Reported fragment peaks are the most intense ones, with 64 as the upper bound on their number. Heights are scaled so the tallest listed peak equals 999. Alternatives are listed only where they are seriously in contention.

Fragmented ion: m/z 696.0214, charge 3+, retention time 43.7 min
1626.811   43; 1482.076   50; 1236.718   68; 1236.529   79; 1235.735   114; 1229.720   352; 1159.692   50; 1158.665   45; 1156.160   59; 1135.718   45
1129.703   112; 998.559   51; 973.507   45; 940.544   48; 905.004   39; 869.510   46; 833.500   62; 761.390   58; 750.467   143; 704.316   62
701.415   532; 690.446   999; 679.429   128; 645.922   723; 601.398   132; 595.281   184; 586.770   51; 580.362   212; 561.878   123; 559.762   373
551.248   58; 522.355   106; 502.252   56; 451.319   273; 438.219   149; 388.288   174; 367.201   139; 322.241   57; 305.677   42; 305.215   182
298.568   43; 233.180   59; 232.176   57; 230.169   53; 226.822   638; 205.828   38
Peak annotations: intact tag at 305.215 | b4^2+ at 438.219 | y1 at 451.319 | b5^2+ at 502.252 | b6-17^2+ at 551.248 | b6^2+ at 559.762 | y2 at 580.362 | b7-17^2+ at 586.770 | b7^2+ at 595.281 | y3 at 679.429 | b9^2+ at 704.316 | y4 at 750.467 | b3 at 761.390 | y5-64 at 833.500
Assignment: [TMTpro]-W[Trp->Kynurenin]EHNQDAM[Oxidation]AVEK[TMTpro]
Confidence in the match: 85%
Also possible: something else (prob. 15%)
Chemical formula: C77[13C]14H142N20[15N]4O29S; Calculated mass: 2085.0446 Da; Intensity explained: 28%; Bond coverage: 9 of 11; Neutral mass: 2085.042 Da; Order not fixed by the main ion series: W1-H3

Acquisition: The digestion used trypsin. Acquisition was done on Orbitrap Fusion Lumos.